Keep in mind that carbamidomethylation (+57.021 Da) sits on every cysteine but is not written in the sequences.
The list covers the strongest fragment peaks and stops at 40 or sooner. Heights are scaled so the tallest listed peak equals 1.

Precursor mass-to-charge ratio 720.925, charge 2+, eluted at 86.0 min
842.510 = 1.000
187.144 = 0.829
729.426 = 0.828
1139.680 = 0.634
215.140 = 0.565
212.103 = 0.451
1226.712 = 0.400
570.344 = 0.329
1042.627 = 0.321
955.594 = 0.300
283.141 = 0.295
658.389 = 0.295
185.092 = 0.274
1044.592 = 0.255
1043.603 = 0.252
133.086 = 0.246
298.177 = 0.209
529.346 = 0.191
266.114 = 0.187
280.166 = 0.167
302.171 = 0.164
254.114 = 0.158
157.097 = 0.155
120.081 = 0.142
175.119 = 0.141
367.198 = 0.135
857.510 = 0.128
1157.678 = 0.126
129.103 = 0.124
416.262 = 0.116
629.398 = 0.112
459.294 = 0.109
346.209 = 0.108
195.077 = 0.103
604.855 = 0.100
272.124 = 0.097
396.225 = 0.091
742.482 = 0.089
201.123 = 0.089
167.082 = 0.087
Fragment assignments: y1 +R 175.119; y3 +QL 416.262; y4 +L 529.346; y5 +E 658.389; y6 +A 729.426; y7 +L 842.510; y8 +I 955.594; y9 +S 1042.627; y10 +P 1139.680; y10++ 570.344; y11 +S 1226.712; b2 +TL 215.140; b3 +S 302.171; y11-H2O++ 604.855; a2 187.144; SP-CO internal 157.097; SP-H2O internal 167.082; SP internal 185.092; LS internal 201.123; SPS-H2O internal 254.114; SPS internal 272.124; LSP-H2O internal 280.166; LSP internal 298.177
Ranked matches:
- TLSPSILAELQLR [very high, 99%]
Modifications: none | Molecular formula: C64H113N17O20 | Calculated mass: 1439.8348 Da | Bond coverage: 10 of 12 | Source protein: Serine protease HTRA2, mitochondrial (HTRA2, O43464) | Location: 368-380
Likely also present: NPALWDLGIIQAK, 2+, precursor 719.91. Ions: b2 212.103; b3 283.141; y3 346.209; b4 396.225; y4 459.294; y6 629.398; y7 742.482; y8 857.510

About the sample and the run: The sample material stems from Homo sapiens. Sample conditions: material: kidney tissue; method: LC-MS/MS, Q Exactive HF. MS2 fragmentation method: HCD.